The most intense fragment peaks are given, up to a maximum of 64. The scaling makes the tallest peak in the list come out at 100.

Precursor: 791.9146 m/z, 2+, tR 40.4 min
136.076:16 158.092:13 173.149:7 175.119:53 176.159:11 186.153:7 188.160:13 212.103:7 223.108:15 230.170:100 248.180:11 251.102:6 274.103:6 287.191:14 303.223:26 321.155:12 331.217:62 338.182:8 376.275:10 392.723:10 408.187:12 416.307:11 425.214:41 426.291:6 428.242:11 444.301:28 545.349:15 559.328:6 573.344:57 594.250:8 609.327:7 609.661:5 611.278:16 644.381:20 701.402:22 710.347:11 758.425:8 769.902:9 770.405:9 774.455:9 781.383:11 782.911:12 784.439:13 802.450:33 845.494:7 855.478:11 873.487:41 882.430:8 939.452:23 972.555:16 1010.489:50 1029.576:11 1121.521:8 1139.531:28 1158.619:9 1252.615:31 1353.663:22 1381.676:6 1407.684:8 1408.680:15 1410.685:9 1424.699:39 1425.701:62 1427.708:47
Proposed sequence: (+229.16)-TLEAGTAVGESYR
Reliability: almost certain
Alternatives: nothing close
PTMs: a TMT 6/10/11-plex tag on the N-terminus; Molecular formula: C65[13C]4H112N17[15N]O24; Monoisotopic mass: 1581.8201 Da; Precursor error: -3.5 ppm; Cleavages seen: 12 of 12; Source protein: Rhea, isoform B (rhea, Q9VSL8); Residues: 2246-2258; Organism: Drosophila melanogaster; Residues whose order the peaks leave open: none
Peak identities:
m/z 136.08: immonium Y
m/z 158.09: y1-NH3
m/z 175.12: y1
m/z 223.11: int(SY-CO)
m/z 230.17: whole tag
m/z 251.10: int(SY)
m/z 274.10: int(GES)
m/z 303.22: a1
m/z 321.16: y2-NH3
m/z 331.22: b1
m/z 338.18: y2
m/z 408.19: y3-NH3
m/z 416.31: a2
m/z 425.21: y3
m/z 426.29: b2-H2O
m/z 444.30: b2
m/z 545.35: a3
m/z 573.34: b3
m/z 594.25: y5-NH3
m/z 611.28: y5
m/z 644.38: b4
m/z 701.40: b5
m/z 710.35: y6
m/z 774.46: a6
m/z 781.38: y7
m/z 782.91: parent-H2O++
m/z 784.44: b6-H2O
m/z 802.45: b6
m/z 845.49: a7
m/z 855.48: b7-H2O
m/z 873.49: b7
m/z 882.43: y8
m/z 939.45: y9
m/z 972.56: b8
m/z 1010.49: y10
m/z 1029.58: b9
m/z 1121.52: y11-H2O
m/z 1139.53: y11
m/z 1158.62: b10
m/z 1252.62: y12

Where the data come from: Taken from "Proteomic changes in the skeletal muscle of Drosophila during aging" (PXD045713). Organism of origin: Drosophila melanogaster. Sample details: run type: fraction series; strain: w1118; material: thorax (skeletal muscle), male; mixed conditions: age 1 week and 8 weeks; fraction: 8. Digestion was done with trypsin. Instrument = Orbitrap Fusion; fragmentation = HCD.